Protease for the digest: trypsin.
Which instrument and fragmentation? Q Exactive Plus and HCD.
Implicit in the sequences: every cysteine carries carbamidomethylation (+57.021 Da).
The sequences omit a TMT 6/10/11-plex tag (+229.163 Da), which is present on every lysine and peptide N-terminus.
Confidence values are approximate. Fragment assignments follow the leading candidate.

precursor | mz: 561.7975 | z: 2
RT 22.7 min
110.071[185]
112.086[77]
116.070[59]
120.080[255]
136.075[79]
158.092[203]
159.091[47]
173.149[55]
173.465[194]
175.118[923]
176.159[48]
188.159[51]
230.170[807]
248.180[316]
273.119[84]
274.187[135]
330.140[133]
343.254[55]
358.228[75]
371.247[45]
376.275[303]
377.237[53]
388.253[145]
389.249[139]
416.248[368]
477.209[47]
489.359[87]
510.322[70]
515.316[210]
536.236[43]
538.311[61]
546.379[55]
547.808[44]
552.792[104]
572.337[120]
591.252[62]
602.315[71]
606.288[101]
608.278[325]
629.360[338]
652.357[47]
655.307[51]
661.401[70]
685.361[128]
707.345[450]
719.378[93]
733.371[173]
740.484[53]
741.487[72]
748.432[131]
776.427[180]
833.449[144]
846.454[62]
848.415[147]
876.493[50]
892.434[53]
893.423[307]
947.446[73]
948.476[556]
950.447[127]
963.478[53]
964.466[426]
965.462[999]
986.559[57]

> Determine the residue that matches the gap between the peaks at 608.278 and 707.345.
Measured gap 99.067 versus residue mass 99.068: a match to valine (V).

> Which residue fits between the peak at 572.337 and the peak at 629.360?
A gap of 57.023 fits glycine (G), residue mass 57.021.

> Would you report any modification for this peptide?
Negative.

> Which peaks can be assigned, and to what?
{"imm. R-NH3": 112.086, "imm. F": 120.080, "y1-NH3": 158.092, "imm. W": 159.091, "y1": 175.118, "intact tag": 230.170, "y2-NH3": 273.119, "y3-NH3": 330.140, "a1": 388.253, "b1": 416.248, "y4-NH3": 477.209, "b2": 515.316, "p-H2O++": 552.792, "b3": 572.337, "y6-NH3": 591.252, "y6": 608.278, "b4": 629.360, "y7": 707.345, "a5": 748.432, "b5": 776.427, "b6": 833.449, "b7": 948.476}

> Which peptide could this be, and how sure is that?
{"WVGGFGDR": "very high, 99%"}

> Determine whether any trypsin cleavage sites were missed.
No.

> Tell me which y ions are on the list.
y1, y6 and y7.

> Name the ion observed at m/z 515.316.
m/z 515.316 is identified as b2, representing the first 2 residues (WV), charge 1+.

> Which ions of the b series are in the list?
b1, b2, b3, b4, b5, b6 and b7.